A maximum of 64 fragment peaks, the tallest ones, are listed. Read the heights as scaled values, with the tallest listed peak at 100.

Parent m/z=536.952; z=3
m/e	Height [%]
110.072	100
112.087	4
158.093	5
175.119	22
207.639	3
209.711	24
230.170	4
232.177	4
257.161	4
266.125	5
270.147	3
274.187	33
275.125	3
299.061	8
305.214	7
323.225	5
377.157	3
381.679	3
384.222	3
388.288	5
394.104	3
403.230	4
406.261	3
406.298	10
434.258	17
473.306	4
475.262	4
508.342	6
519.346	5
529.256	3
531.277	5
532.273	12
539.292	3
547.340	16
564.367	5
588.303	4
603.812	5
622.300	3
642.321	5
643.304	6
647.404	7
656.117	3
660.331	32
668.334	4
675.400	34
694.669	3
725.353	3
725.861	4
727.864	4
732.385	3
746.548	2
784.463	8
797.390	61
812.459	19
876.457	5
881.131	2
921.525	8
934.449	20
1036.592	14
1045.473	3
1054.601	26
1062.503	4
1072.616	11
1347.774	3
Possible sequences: {"[TMTpro]-ELQHHQEEVR": "99%"}
Mods: a TMTpro tag on the N-terminus | Chemical formula: C62[13C]7H110N20[15N]2O22 | Calculated monoisotopic mass: 1607.8341 Da | Explained intensity: 71% | Bonds covered: 9 of 9 | Protein match: Golgin subfamily B member 1 isoform X1 (GOLGB1, A0A9F5IZS5) | Measured neutral mass: 1607.834 Da
Peak annotations:
110.07 imm H
797.39 y6
675.40 b3
274.19 y2
660.33 y5
175.12 y1
934.45 y7
812.46 b4
434.26 b1
547.34 b2
532.27 y4
784.46 a4
647.40 a3
305.21 tag ion
643.30 y5-NH3
158.09 y1-NH3
531.28 prec-NH3^3+
266.13 QH internal
642.32 y5-H2O
519.35 a2
603.81 b7^2+
403.23 y3
588.30 y9^2+
1062.50 y8
257.16 y2-NH3
475.26 b5^2+
668.33 b8^2+
112.09 imm R-NH3
406.26 a1
1045.47 y8-NH3
275.13 HH internal
539.29 b6^2+

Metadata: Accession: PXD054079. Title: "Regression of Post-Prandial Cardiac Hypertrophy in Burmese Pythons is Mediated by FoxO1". Species: Python bivittatus. Sample details: material: heart ventricle tissue; mixed: pooled feeding timepoints (TMT multiplex). Digested with trypsin. Instrument of acquisition: Q Exactive HF-X. These are deconvoluted peaks, so an ion of higher charge, the precursor included, can appear at its 1+ m/z.